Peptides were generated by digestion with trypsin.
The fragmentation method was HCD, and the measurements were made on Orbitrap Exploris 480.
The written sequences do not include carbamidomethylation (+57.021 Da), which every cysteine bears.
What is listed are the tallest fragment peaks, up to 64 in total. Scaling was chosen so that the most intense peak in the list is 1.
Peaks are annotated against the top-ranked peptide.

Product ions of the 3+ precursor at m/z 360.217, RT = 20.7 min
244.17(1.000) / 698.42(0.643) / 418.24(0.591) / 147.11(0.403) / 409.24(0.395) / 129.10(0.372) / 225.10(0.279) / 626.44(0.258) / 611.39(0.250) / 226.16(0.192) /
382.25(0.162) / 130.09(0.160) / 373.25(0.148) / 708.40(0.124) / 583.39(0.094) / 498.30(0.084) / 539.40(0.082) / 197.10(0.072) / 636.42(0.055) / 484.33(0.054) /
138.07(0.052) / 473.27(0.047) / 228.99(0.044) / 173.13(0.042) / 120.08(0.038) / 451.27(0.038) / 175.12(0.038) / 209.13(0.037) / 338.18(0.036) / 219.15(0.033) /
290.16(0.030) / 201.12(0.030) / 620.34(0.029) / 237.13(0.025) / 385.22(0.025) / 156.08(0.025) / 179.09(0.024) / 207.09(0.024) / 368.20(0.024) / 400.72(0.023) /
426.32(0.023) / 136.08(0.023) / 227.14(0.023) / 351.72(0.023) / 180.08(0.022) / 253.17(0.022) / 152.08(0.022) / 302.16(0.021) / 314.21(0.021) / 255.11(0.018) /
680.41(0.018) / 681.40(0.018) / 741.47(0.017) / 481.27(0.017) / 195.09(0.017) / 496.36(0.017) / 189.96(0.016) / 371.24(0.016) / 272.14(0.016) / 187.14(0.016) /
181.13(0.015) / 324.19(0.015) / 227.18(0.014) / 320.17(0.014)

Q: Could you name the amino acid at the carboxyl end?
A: Lysine (K)

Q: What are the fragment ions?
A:
| m/z | ion |
|---|---|
| 129.10 | y1-H2O |
| 130.09 | y1-NH3 |
| 147.11 | y1 |
| 173.13 | int SI-CO |
| 197.10 | a2 |
| 201.12 | int SI |
| 207.09 | b2-H2O |
| 225.10 | b2 |
| 226.16 | y2-H2O |
| 227.14 | y2-NH3 |
| 244.17 | y2 |
| 272.14 | int RD |
| 314.21 | int SII |
| 320.17 | b3-H2O |
| 338.18 | b3 |
| 351.72 | b6-H2O++ |
| 371.24 | y6++ |
| 385.22 | int LRD |
| 409.24 | b7-H2O++ |
| 418.24 | b7++ |
| 451.27 | b4 |
| 496.36 | int IILR |
| 498.30 | int ILRD |
| 741.47 | y6 |

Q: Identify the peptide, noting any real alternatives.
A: {"HSIILRDPK": 0.98}

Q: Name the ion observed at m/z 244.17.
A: At m/z 244.17: y2, corresponding to the last 2 residues (PK), charge 1+.

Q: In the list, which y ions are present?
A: y1, y2 and y6.

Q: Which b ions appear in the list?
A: b2, b3, b4 and b7.

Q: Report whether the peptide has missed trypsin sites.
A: 1, on the C-terminal side of R6.